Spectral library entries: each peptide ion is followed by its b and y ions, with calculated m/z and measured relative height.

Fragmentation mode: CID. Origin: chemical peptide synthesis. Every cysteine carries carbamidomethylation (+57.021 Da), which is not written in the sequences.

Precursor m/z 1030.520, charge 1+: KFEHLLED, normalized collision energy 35
```
376.171,1 (y3+)
405.213,1 (b3+)
489.255,1 (y4+)
542.272,12 (b4+)
626.314,16 (y5+)
655.356,43 (b5+)
755.357,5 (y6+)
768.440,65 (b6+)
897.483,100 (b7+)
902.425,14 (y7+)
```

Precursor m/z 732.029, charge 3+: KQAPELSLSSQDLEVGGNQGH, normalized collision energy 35
```
213.098,1 (y2+)
213.129,1 (b4++)
228.104,1 (y4++)
257.161,2 (b2+)
285.125,2 (y6++)
328.198,9 (b3+)
334.659,5 (y7++)
341.157,4 (y3+)
399.180,5 (y8++)
425.251,5 (b4+)
434.250,2 (b8++)
455.200,10 (y4+)
455.723,2 (y9++)
477.766,7 (b9++)
512.221,34 (y5+)
513.236,8 (y10++)
521.282,3 (b10++)
554.293,5 (b5+)
569.243,100 (y6+)
577.265,17 (y11++)
585.312,11 (b11++)
620.781,11 (y12++)
642.825,24 (b12++)
664.297,16 (y13++)
667.377,25 (b6+)
668.311,88 (y7+)
699.367,88 (b13++)
720.839,70 (y14++)
754.409,28 (b7+)
763.888,66 (b14++)
764.355,66 (y15++)
797.354,38 (y8+)
813.423,80 (b15++)
841.933,38 (b16++)
867.493,18 (b8+)
870.444,10 (b17++)
885.419,6 (y17++)
910.438,33 (y9+)
927.466,16 (b18++)
933.945,20 (y18++)
954.525,14 (b9+)
969.464,12 (y19++)
991.495,17 (b19++)
1020.006,42 (b20++)
1025.465,18 (y10+)
1041.557,8 (b10+)
1153.523,5 (y11+)
1169.616,5 (b11+)
1240.555,4 (y12+)
1284.643,4 (b12+)
1327.587,2 (y13+)
1397.727,2 (b13+)
1440.671,1 (y14+)
1526.770,2 (b14+)
1527.703,2 (y15+)
1625.838,1 (b15+)
1640.787,1 (y16+)
```

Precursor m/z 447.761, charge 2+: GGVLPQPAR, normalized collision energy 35
```
175.119,1 (y1+)
214.119,19 (b3+)
236.137,1 (y4++)
246.156,1 (y2+)
284.664,10 (y5++)
327.203,43 (b4+)
341.206,17 (y6++)
343.209,7 (y3+)
390.740,2 (y7++)
419.251,1 (y8++)
424.255,1 (b5+)
471.267,1 (y4+)
552.314,6 (b6+)
568.320,100 (y5+)
649.367,1 (b7+)
681.404,5 (y6+)
720.404,1 (b8+)
780.473,1 (y7+)
837.494,1 (y8+)
```

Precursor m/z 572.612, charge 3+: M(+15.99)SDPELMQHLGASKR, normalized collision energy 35
```
175.119,1 (y1+)
231.145,1 (y4++)
235.075,10 (b2+)
303.214,1 (y2+)
316.198,1 (y6++)
350.102,11 (b3+)
384.727,3 (y7++)
390.246,1 (y3+)
447.154,2 (b4+)
448.757,3 (y8++)
461.283,1 (y4+)
514.277,10 (y9++)
518.305,17 (y5+)
570.819,1 (y10++)
576.197,1 (b5+)
599.765,1 (b10++)
628.276,1 (b11++)
631.389,2 (y6+)
635.340,3 (y11++)
683.867,100 (y12++)
689.281,3 (b6+)
707.310,1 (b13++)
741.380,30 (y13++)
768.448,2 (y7+)
771.358,2 (b14++)
784.896,14 (y14++)
820.322,1 (b7+)
896.506,1 (y8+)
948.380,1 (b8+)
1027.547,1 (y9+)
1085.439,1 (b9+)
```

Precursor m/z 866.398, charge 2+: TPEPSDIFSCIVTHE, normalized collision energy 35
```
285.119,10 (y2+)
328.150,12 (b3+)
386.167,18 (y3+)
423.195,1 (y7++)
425.203,1 (b4+)
485.235,15 (y4+)
512.235,2 (b5+)
553.271,1 (y9++)
598.320,8 (y5+)
627.262,14 (b6+)
654.300,1 (y11++)
702.827,59 (y12++)
740.346,11 (b7+)
758.350,22 (y6+)
767.348,11 (y13++)
792.872,13 (b14++)
815.875,25 (y14++)
845.382,48 (y7+)
887.415,4 (b8+)
974.447,8 (b9+)
992.451,78 (y8+)
1105.535,31 (y9+)
1134.477,4 (b10+)
1220.562,10 (y10+)
1247.561,10 (b11+)
1307.594,10 (y11+)
1346.630,16 (b12+)
1404.646,100 (y12+)
1447.677,8 (b13+)
1533.689,10 (y13+)
1584.736,1 (b14+)
```

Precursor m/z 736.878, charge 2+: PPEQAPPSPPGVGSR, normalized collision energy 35
```
262.151,1 (y2+)
319.172,1 (y3+)
324.155,6 (b3+)
335.188,1 (y7++)
418.241,1 (y4+)
427.230,1 (y9++)
452.214,10 (b4+)
475.262,1 (y5+)
475.756,12 (y10++)
511.275,1 (y11++)
523.251,29 (b5+)
572.315,5 (y6+)
575.304,1 (y12++)
620.304,2 (b6+)
639.826,1 (y13++)
669.368,15 (y7+)
688.352,7 (y14++)
717.357,1 (b7+)
756.400,2 (y8+)
804.389,8 (b8+)
853.453,9 (y9+)
901.441,1 (b9+)
950.505,100 (y10+)
998.494,1 (b10+)
1021.543,13 (y11+)
1055.516,1 (b11+)
1149.601,3 (y12+)
1154.584,2 (b12+)
1211.605,1 (b13+)
1278.644,2 (y13+)
1298.638,1 (b14+)
1375.696,1 (y14+)
```

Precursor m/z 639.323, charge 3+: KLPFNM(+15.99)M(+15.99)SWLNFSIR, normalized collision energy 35
```
188.121,1 (y3++)
242.186,11 (b2+)
288.203,6 (y2+)
300.679,1 (b5++)
318.677,5 (y5++)
339.239,2 (b3+)
374.197,4 (b6++)
375.219,25 (y6++)
375.235,25 (y3+)
447.714,4 (b7++)
468.259,10 (y7++)
486.307,6 (b4+)
491.230,14 (b8++)
511.775,6 (y8++)
522.303,38 (y4+)
584.270,65 (b9++)
585.292,13 (y9++)
600.350,4 (b5+)
636.346,14 (y5+)
658.810,3 (y10++)
697.833,28 (b11++)
715.831,6 (y11++)
747.386,3 (b6+)
749.430,71 (y6+)
771.368,27 (b12++)
789.366,4 (y12++)
814.884,7 (b13++)
837.892,100 (y13++)
871.426,7 (b14++)
894.421,8 (b7+)
894.434,8 (y14++)
935.510,13 (y7+)
981.453,6 (b8+)
1022.542,7 (y8+)
1167.533,6 (b9+)
1169.577,2 (y9+)
1280.617,3 (b10+)
```

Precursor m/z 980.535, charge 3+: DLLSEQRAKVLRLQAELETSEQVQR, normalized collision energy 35
```
303.178,2 (y2+)
330.177,1 (y5++)
342.202,3 (b3+)
402.246,4 (y3+)
424.217,2 (y7++)
429.234,3 (b4+)
457.241,10 (b8++)
521.288,4 (b9++)
530.305,41 (y4+)
545.280,4 (y9++)
558.277,3 (b5+)
627.364,6 (b11++)
645.320,4 (y11++)
659.347,11 (y5+)
686.336,9 (b6+)
705.415,27 (b12++)
709.350,4 (y12++)
746.379,24 (y6+)
761.957,10 (b13++)
825.986,14 (b14++)
842.437,19 (b7+)
843.942,22 (y14++)
847.427,97 (y7+)
861.505,30 (b15++)
900.484,32 (y15++)
913.474,20 (b8+)
926.026,48 (b16++)
950.018,57 (y16++)
982.568,5 (b17++)
1014.066,29 (y17++)
1041.569,13 (b9+)
1047.089,81 (b18++)
1049.584,61 (y18++)
1089.553,78 (y9+)
1097.613,11 (b19++)
1127.635,13 (y19++)
1140.637,14 (b10+)
1191.664,17 (y20++)
1205.651,100 (b21++)
1218.596,28 (y10+)
1253.721,13 (b11+)
1256.186,15 (y21++)
1269.680,45 (b22++)
1289.633,30 (y11+)
1299.702,4 (y22++)
1319.214,21 (b23++)
1383.243,23 (b24++)
1409.822,2 (b12+)
1412.786,2 (y24++)
1417.692,12 (y12+)
1522.906,1 (b13+)
1530.776,18 (y13+)
1650.965,1 (b14+)
1686.877,1 (y14+)
1722.002,1 (b15+)
1799.961,1 (y15+)
1851.045,1 (b16+)
```

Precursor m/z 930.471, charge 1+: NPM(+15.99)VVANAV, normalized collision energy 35
```
303.166,1 (y3+)
359.138,4 (b3+)
374.203,1 (y4+)
458.207,15 (b4+)
473.272,1 (y5+)
557.275,26 (b5+)
572.340,2 (y6+)
628.312,26 (b6+)
719.376,6 (y7+)
742.355,25 (b7+)
813.392,100 (b8+)
816.428,13 (y8+)
```

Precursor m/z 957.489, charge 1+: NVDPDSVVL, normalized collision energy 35
```
329.146,1 (b3+)
330.239,1 (y3+)
417.271,1 (y4+)
426.198,1 (b4+)
532.298,1 (y5+)
541.225,1 (b5+)
628.257,6 (b6+)
629.350,18 (y6+)
727.326,100 (b7+)
744.377,9 (y7+)
826.394,80 (b8+)
843.446,1 (y8+)
```

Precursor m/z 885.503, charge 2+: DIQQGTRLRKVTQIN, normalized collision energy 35
```
357.177,1 (b3+)
374.203,1 (y3+)
400.206,1 (b7++)
429.761,1 (y7++)
475.251,1 (y4+)
485.235,1 (b4+)
486.303,1 (y8++)
534.799,1 (b9++)
542.257,2 (b5+)
564.354,1 (y9++)
574.320,1 (y5+)
598.847,2 (b10++)
643.305,2 (b6+)
643.389,2 (y11++)
648.381,2 (b11++)
702.414,4 (y6+)
707.418,2 (y12++)
762.934,7 (b13++)
771.447,8 (y13++)
799.406,4 (b7+)
819.476,73 (b14++)
827.989,100 (y14++)
858.516,7 (y7+)
912.490,1 (b8+)
971.600,3 (y8+)
1068.591,4 (b9+)
1127.701,1 (y9+)
1196.686,1 (b10+)
1228.748,1 (y10+)
1285.770,1 (y11+)
1295.754,1 (b11+)
1396.802,1 (b12+)
1413.828,1 (y12+)
1524.860,1 (b13+)
1637.945,1 (b14+)
```

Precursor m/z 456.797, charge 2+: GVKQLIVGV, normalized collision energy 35
```
157.097,14 (b2+)
175.108,44 (y2+)
274.176,53 (y3+)
285.192,4 (b3+)
320.213,2 (b6++)
369.747,16 (b7++)
378.753,2 (y7++)
387.260,34 (y4+)
398.258,20 (b8++)
413.251,5 (b4+)
428.287,1 (y8++)
500.344,4 (y5+)
526.335,39 (b5+)
628.403,11 (y6+)
639.419,93 (b6+)
738.487,100 (b7+)
756.498,27 (y7+)
795.509,14 (b8+)
```

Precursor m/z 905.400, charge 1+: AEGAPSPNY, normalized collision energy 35
```
258.108,1 (b3+)
296.124,2 (y2+)
329.146,2 (b4+)
393.177,50 (y3+)
426.198,1 (b5+)
480.209,3 (y4+)
513.230,13 (b6+)
577.262,100 (y5+)
610.283,1 (b7+)
648.299,8 (y6+)
705.320,19 (y7+)
724.326,13 (b8+)
834.363,1 (y8+)
```